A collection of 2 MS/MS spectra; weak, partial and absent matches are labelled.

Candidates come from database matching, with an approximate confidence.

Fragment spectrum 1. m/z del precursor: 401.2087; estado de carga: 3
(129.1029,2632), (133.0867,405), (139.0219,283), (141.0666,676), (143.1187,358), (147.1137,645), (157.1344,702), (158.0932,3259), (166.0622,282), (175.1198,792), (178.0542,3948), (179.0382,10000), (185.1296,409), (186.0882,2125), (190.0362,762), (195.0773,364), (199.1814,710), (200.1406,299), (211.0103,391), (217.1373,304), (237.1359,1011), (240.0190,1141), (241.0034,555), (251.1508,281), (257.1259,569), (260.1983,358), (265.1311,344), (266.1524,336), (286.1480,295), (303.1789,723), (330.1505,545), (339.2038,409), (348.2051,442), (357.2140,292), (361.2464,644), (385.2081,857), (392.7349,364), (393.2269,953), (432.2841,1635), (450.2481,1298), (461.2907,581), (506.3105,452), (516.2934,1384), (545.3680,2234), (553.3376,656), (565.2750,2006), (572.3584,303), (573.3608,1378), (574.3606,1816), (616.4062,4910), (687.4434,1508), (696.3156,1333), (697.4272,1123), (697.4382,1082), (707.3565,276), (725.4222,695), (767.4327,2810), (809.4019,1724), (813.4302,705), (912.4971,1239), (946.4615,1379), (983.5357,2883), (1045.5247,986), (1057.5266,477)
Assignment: (+57.02)-VVHIMDFQR
Est. probability: 0.80
Also possible: nothing close
Marked peaks:
ion	m/z
y1	175.12
y2	303.18
y3	450.25
y4	565.28
y5	696.32
y6	809.40
y7	946.46
y8	1045.52
b3	393.23
b4	506.31
y1-NH3	158.09
a1	129.10

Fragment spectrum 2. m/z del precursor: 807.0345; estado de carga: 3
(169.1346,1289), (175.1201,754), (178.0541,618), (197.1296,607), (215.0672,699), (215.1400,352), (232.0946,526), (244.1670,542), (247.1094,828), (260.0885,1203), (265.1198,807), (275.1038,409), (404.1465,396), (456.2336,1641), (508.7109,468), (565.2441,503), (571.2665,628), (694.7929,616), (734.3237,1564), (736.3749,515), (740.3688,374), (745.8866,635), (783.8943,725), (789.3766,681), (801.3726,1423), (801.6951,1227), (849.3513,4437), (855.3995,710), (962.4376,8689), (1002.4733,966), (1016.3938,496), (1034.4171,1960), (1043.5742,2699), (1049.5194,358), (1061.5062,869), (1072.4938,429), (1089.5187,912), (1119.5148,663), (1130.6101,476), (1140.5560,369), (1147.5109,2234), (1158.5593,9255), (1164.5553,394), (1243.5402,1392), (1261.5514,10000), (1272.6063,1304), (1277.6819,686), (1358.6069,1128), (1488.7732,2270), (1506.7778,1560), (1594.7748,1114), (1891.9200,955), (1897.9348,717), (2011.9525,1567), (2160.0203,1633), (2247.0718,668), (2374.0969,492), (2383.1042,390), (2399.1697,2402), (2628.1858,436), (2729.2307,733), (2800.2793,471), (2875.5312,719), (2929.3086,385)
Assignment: (+57.02)-DSFDDRGPSLNPVLDYDHGSR
Est. probability: 0.70
Also possible: D(+57.02)SFDDRGPSLNPVLDYDHGSR (0.15)
These differ only in where the modification sits.
Marked peaks (top candidate):
ion	m/z
y1	175.12
y4	456.23
y5	571.27
y6	734.32
y7	849.35
y8	962.44
y9	1061.51
y10	1158.56
y11	1272.61
y17	1897.93
y19	2160.02
y20	2247.07
b2	260.09
b9	1034.42
b10	1147.51
b11	1261.55
b12	1358.61
y10-H2O	1140.56
b9-H2O 2+	508.71
b10-H2O 2+	565.24
b11-H2O	1243.54
a2	232.09
a10	1119.51
precursor-NH3 3+	801.37
int. PV-CO	169.13
int. PV	197.13

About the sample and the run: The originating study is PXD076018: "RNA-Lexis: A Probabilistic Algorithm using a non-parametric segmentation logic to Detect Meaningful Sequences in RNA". Taxonomy: Homo sapiens. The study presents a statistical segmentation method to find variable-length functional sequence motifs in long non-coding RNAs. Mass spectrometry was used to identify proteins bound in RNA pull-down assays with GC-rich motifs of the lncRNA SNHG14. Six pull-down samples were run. The digest was prepared with trypsin. Instrument used: Orbitrap Exploris 480. Processing: isotope clusters collapsed and converted to charge 1; other peaks left as measured.